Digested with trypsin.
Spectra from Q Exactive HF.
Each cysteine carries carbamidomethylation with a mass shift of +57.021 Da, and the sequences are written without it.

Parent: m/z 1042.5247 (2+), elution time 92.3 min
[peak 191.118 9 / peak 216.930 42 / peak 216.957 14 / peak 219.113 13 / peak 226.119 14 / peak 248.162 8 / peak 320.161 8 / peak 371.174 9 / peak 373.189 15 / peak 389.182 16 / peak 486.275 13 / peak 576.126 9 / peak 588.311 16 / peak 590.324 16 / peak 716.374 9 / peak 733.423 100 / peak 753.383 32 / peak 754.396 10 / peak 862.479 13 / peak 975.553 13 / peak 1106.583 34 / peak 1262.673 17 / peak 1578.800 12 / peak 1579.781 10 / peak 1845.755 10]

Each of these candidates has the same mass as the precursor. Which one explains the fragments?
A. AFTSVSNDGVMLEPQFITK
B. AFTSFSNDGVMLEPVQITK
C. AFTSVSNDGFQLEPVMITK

Best fit: A
The b and y ion matches total 9 for A, 3 for B and 5 for C.

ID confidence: confident
Matched peaks: 191.118 (a2) | 219.113 (b2) | 226.119 (PQ internal) | 248.162 (y2) | 320.161 (b3) | 373.189 (PQF internal) | 389.182 (b4-H2O) | 486.275 (PQFI internal) | 733.423 (y6) | 862.479 (y7) | 975.553 (y8) | 1106.583 (y9) | 1262.673 (y11) | 1578.800 (y14)